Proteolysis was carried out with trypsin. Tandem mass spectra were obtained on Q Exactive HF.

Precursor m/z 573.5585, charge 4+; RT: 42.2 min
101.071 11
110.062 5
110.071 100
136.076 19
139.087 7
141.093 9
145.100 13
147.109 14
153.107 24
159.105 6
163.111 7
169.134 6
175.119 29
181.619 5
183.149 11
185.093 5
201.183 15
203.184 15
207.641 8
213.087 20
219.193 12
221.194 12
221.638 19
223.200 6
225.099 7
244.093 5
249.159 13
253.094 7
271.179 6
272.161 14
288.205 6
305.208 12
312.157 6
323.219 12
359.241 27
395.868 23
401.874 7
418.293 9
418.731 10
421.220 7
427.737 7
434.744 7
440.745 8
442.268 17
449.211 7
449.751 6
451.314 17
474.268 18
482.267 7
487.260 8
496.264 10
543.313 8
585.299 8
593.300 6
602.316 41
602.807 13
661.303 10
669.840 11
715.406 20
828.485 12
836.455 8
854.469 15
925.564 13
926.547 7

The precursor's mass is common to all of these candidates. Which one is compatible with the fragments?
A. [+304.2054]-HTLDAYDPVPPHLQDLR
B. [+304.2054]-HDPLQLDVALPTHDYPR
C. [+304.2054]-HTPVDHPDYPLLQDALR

Choice C, [+304.2054]-HTPVDHPDYPLLQDALR. The counts of b and y ions that match are 6 for A, 3 for B and 16 for C.

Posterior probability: 0.99
Labelled peaks:
  175.12 y1 +R
  288.21 y2 +L
  359.24 y3 +A
  474.27 y4 +D
  602.32 y5 +Q
  715.41 y6 +L
  828.49 y7 +L
  925.56 y8 +P
  442.27 b1 +[+304.2054]-H
  221.64 b1²⁺
  543.31 b2 +T
  272.16 b2²⁺
  854.47 b5 +PVD
  427.74 b5²⁺
  496.26 b6²⁺ +H
  401.87 b8³⁺ +PD
  271.18 y2-NH3
  585.30 y5-NH3
  836.46 b5-H2O
  418.73 b5-H2O²⁺
  487.26 b6-H2O²⁺
  593.30 b8-H2O²⁺
  185.09 internal PD-CO
  213.09 internal PD
  225.10 internal DH-CO
  244.09 internal QD
  253.09 internal DH
  312.16 internal PVD
  449.21 internal PVDH
  101.07 immonium Q
  110.07 immonium H
  136.08 immonium Y